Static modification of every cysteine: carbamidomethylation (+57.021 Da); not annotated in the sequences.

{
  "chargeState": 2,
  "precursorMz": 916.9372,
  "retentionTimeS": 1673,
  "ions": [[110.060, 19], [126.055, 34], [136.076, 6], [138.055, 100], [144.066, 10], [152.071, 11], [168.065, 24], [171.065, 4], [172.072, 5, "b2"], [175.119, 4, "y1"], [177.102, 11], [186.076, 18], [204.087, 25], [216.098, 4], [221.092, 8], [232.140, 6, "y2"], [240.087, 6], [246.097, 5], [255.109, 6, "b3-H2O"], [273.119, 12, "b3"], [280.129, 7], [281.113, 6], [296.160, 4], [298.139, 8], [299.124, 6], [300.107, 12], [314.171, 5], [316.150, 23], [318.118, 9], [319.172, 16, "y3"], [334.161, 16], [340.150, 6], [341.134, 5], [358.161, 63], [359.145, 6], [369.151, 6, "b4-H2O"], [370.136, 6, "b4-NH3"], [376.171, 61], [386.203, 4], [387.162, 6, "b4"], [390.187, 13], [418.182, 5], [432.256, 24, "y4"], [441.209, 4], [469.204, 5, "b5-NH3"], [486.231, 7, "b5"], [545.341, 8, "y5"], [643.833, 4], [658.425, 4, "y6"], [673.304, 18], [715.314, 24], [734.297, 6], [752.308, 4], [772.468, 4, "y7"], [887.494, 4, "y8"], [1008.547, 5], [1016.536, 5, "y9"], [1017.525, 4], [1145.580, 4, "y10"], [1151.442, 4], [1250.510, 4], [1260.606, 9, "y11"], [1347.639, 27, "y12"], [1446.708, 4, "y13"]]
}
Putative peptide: NGTNVSN(deam)EEDNLILSGR
Confidence: secure, 99%
Elemental formula: C73H121N23O32
Error: +2.8 ppm
Backbone bonds with an ion: 15 of 16
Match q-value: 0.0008
Species: Legionella pneumophila
Precursor neutral mass: 1831.860 Da
Order taken from the database: N1-G2

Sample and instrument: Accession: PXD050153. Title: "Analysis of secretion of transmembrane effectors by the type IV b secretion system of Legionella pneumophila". Organism: Legionella pneumophila. The protease here was trypsin. Mass spectrometer: Q Exactive. Fragmentation method: HCD.